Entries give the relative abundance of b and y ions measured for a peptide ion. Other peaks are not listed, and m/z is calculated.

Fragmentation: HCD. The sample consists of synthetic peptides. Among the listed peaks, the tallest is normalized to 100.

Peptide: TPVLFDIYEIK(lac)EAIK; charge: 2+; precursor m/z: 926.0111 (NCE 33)
(147.113,14) "y1"
(199.108,54) "b2"
(260.197,8) "y2"
(298.176,100) "b3"
(331.234,14) "y3"
(411.260,36) "b4"
(460.277,19) "y4"
(558.329,5) "b5"
(660.393,35) "y5"
(673.356,17) "b6"
(773.477,18) "y6"
(786.440,6) "b7"
(902.519,15) "y7"
(949.503,2) "b8"
(1065.583,32) "y8"
(1078.546,7) "b9"
(1178.667,16) "y9"
(1191.630,4) "b10"
(1293.694,26) "y10"
(1440.762,29) "y11"
(1553.846,16) "y12"
(1652.915,4) "y13"

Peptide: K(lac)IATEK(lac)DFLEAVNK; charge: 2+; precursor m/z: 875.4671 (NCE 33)
(147.113,18) "y1"
(261.156,35) "y2"
(314.207,57) "b2"
(360.224,15) "y3"
(385.245,44) "b3"
(431.261,38) "y4"
(486.292,6) "b4"
(560.304,30) "y5"
(615.335,6) "b5"
(673.388,18) "y6"
(820.456,21) "y7"
(930.478,5) "b7"
(935.483,30) "y8"
(1077.546,15) "b8"
(1135.599,26) "y9"
(1264.642,27) "y10"
(1365.690,44) "y11"
(1436.727,100) "y12"
(1549.811,9) "y13"

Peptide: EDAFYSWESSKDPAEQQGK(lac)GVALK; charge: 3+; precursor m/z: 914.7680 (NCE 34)
(147.113,62) "y1"
(245.077,70) "b2"
(260.197,30) "y2"
(316.114,68) "b3"
(331.234,54) "y3"
(487.324,46) "y5"
(626.246,13) "b5"
(649.359,16) "y12^2"
(687.440,11) "y6"
(744.461,72) "y7"
(857.952,19) "y16^2"
(872.520,16) "y8"
(1000.579,33) "y9"
(1059.029,32) "y19^2"
(1129.621,25) "y10"
(1140.561,22) "y20^2"
(1297.711,100) "y12"
(1412.738,35) "y13"

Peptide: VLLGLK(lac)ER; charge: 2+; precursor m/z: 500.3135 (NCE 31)
(175.119,30) "y1"
(213.160,76) "b2"
(304.162,6) "y2"
(326.244,3) "b3"
(383.265,5) "b4"
(394.237,7) "y6^2"
(413.258,1) "b7^2"
(450.779,1) "y7^2"
(504.278,19) "y3"
(617.362,12) "y4"
(674.383,93) "y5"
(696.465,1) "b6"
(787.467,100) "y6"
(900.551,7) "y7"

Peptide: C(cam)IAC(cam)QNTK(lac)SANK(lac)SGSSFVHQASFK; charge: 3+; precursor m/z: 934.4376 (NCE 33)
(147.113,19) "y1"
(294.181,17) "y2"
(381.213,32) "y3"
(452.250,45) "y4"
(580.309,50) "y5"
(717.368,100) "y6"
(747.291,15) "b6"
(816.436,34) "y7"
(963.505,19) "y8"
(1050.537,29) "y9"
(1137.569,11) "y10"
(1194.590,58) "y11"
(1281.622,90) "y12"
(1481.738,15) "y13"
(1595.781,14) "y14"
(1753.850,21) "y16"

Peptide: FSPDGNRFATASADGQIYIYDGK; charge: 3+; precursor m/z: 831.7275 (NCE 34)
(147.113,18) "y1"
(204.134,59) "y2"
(235.108,28) "b2"
(319.161,45) "y3"
(332.160,8) "b3"
(447.187,7) "b4"
(482.225,92) "y4"
(595.309,43) "y5"
(758.372,100) "y6"
(871.456,49) "y7"
(992.458,12) "b9"
(1023.998,9) "y19^2"
(1056.536,28) "y9"
(1093.506,14) "b10"
(1130.037,14) "y21^2"
(1164.543,9) "b11"
(1171.563,29) "y10"
(1242.600,12) "y11"
(1251.575,12) "b12"
(1322.612,8) "b13"
(1329.632,12) "y12"
(1501.717,10) "y14"

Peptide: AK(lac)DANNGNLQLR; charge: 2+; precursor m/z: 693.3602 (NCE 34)
(175.119,13) "y1"
(272.160,28) "b2"
(288.203,12) "y2"
(387.187,31) "b3"
(416.262,13) "y3"
(458.225,4) "b4"
(464.752,1) "y8^2"
(529.346,8) "y4"
(572.267,2) "b5"
(643.389,6) "y5"
(657.842,1) "y11^2"
(686.310,1) "b6"
(700.410,27) "y6"
(743.332,1) "b7"
(814.453,26) "y7"
(857.375,1) "b8"
(928.496,35) "y8"
(970.459,1) "b9"
(999.533,40) "y9"
(1098.517,9) "b10"
(1114.560,100) "y10"
(1314.676,1) "y11"

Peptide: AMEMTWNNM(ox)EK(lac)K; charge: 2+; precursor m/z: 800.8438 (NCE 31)
(147.113,82) "y1"
(203.085,100) "b2"
(332.127,97) "b3"
(347.229,40) "y2"
(463.168,6) "b4"
(476.271,16) "y3"
(569.763,17) "y8^2"
(623.307,29) "y4"
(635.284,1) "y9^2"
(737.350,29) "y5"
(851.393,76) "y6"
(978.381,3) "b8"
(1037.472,33) "y7"
(1138.520,42) "y8"
(1269.560,21) "y9"
(1398.603,16) "y10"
(1529.643,5) "y11"

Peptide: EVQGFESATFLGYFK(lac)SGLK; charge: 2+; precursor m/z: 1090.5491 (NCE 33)
(147.113,34) "y1"
(229.118,16) "b2"
(260.197,14) "y2"
(317.218,18) "y3"
(357.177,17) "b3"
(404.250,52) "y4"
(414.198,8) "b4"
(561.267,7) "b5"
(604.366,50) "y5"
(751.435,50) "y6"
(914.498,30) "y7"
(971.520,100) "y8"
(1084.604,55) "y9"
(1231.672,42) "y10"
(1332.720,54) "y11"
(1403.757,26) "y12"
(1490.789,36) "y13"
(1619.832,28) "y14"
(1823.921,12) "y16"

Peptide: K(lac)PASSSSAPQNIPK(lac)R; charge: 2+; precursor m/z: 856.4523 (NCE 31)
(175.119,32) "y1"
(298.176,27) "b2"
(369.213,88) "b3"
(375.235,7) "y2"
(456.245,28) "b4"
(462.767,2) "y7^2"
(472.288,100) "y3"
(507.249,4) "b10^2"
(543.277,2) "b5"
(585.372,10) "y4"
(672.349,2) "y12^2"
(699.415,5) "y5"
(717.341,2) "b7"
(756.394,15) "y14^2"
(788.378,8) "b8"
(827.473,10) "y6"
(924.526,91) "y7"
(995.563,16) "y8"
(1082.595,21) "y9"
(1169.627,19) "y10"
(1240.617,2) "b12"
(1256.659,18) "y11"
(1343.691,32) "y12"
(1414.729,20) "y13"
(1511.781,11) "y14"

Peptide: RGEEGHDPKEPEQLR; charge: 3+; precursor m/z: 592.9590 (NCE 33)
(175.119,4) "y1"
(214.130,1) "b2"
(288.203,1) "y2"
(321.682,2) "y5^2"
(333.651,7) "b6^2"
(343.172,2) "b3"
(391.165,25) "b7^2"
(416.262,3) "y3"
(439.691,1) "b8^2"
(450.251,8) "y7^2"
(472.215,4) "b4"
(498.777,52) "y8^2"
(503.739,4) "b9^2"
(529.237,6) "b5"
(545.304,2) "y4"
(556.291,1) "y9^2"
(568.260,7) "b10^2"
(616.786,1) "b11^2"
(624.820,1) "y10^2"
(642.357,63) "y5"
(653.331,1) "y11^2"
(666.295,7) "b6"
(681.308,1) "b12^2"
(717.852,1) "y12^2"
(745.337,1) "b13^2"
(771.400,38) "y6"
(781.322,100) "b7"
(801.879,1) "b14^2"
(810.884,1) "y14^2"
(878.375,1) "b8"
(899.495,9) "y7"
(996.547,20) "y8"
(1006.470,1) "b9"
(1111.574,1) "y9"
(1135.513,1) "b10"

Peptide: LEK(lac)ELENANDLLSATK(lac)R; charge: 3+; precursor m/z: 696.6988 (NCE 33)
(175.119,31) "y1"
(243.134,11) "b2"
(375.235,9) "y2"
(407.713,5) "b6^2"
(443.250,19) "b3"
(476.283,15) "y3"
(500.253,5) "b8^2"
(547.320,26) "y4"
(572.293,17) "b4"
(614.788,6) "b10^2"
(634.352,100) "y5"
(685.377,11) "b5"
(747.436,62) "y6"
(814.419,9) "b6"
(860.520,12) "y7"
(928.462,5) "b7"
(975.547,8) "y8"
(999.499,5) "b8"
(1089.590,8) "y9"
(1228.569,9) "b10"

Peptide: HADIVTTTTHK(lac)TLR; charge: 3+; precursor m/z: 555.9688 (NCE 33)
(175.119,38) "y1"
(209.103,83) "b2"
(219.111,17) "b4^2"
(268.645,5) "b5^2"
(288.203,9) "y2"
(319.169,6) "b6^2"
(324.130,26) "b3"
(363.716,55) "y5^2"
(389.251,31) "y3"
(414.240,22) "y6^2"
(437.214,50) "b4"
(464.764,16) "y7^2"
(515.288,15) "y8^2"
(536.283,42) "b5"
(539.270,6) "b10^2"
(565.812,32) "y9^2"
(589.367,100) "y4"
(615.346,21) "y10^2"
(637.330,18) "b6"
(671.888,12) "y11^2"
(689.852,5) "b12^2"
(726.426,73) "y5"
(729.402,27) "y12^2"
(738.378,6) "b7"
(764.920,23) "y13^2"
(827.473,57) "y6"
(928.521,43) "y7"
(940.473,6) "b9"
(1029.569,45) "y8"
(1130.616,68) "y9"
(1229.685,14) "y10"

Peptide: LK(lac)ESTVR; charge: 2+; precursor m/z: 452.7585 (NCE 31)
(175.119,13) "y1"
(231.637,1) "y4^2"
(274.187,2) "y2"
(296.158,1) "y5^2"
(314.207,23) "b2"
(365.703,1) "b6^2"
(375.235,5) "y3"
(396.217,19) "y6^2"
(443.250,5) "b3"
(462.267,27) "y4"
(530.282,1) "b4"
(591.310,100) "y5"
(631.330,1) "b5"
(730.398,1) "b6"
(791.426,39) "y6"